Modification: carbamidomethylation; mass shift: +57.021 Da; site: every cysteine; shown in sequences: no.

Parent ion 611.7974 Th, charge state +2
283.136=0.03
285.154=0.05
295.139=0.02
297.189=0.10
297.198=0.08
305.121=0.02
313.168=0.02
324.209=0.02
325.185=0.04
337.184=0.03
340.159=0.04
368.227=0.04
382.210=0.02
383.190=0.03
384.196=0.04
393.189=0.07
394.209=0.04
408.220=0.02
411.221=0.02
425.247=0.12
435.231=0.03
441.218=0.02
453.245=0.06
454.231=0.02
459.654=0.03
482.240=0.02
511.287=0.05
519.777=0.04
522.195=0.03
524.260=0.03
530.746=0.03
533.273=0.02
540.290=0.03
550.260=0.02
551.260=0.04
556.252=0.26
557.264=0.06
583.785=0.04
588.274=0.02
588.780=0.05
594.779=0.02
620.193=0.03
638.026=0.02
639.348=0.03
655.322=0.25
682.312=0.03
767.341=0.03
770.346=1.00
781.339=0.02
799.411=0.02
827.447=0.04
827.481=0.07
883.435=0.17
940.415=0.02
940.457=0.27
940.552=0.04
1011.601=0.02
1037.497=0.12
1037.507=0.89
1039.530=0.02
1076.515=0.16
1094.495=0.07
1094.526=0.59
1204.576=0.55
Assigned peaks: 393.189 -> y3 +SMR; 556.252 -> y4 +Y; 655.322 -> y5 +V; 770.346 -> y6 +D; 883.435 -> y7 +I; 940.457 -> y8 +G; 1037.507 -> y9 +P; 1094.526 -> y10 +G; 283.136 -> b4; 340.159 -> b5 +G; 453.245 -> b6 +I; 1076.515 -> y10-H2O; 435.231 -> b6-H2O; 550.260 -> b7-H2O; 425.247 -> a6; 325.185 -> internal GPGI; 383.190 -> internal PGID
Ranked matches:
  GAGPGIDVYSMR, secure, 99%
Molecular formula: C52H83N15O17S
Error: -0.8 ppm
Matched intensity: 64%
Cleavages seen: 8 of 11
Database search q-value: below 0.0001

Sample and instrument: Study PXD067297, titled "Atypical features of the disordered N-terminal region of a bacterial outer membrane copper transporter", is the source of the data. organism=Caulobacter vibrioides NA1000. The sample: strain: NA1000; medium: PYE. The digesting enzyme was trypsin. Run on timsTOF Pro.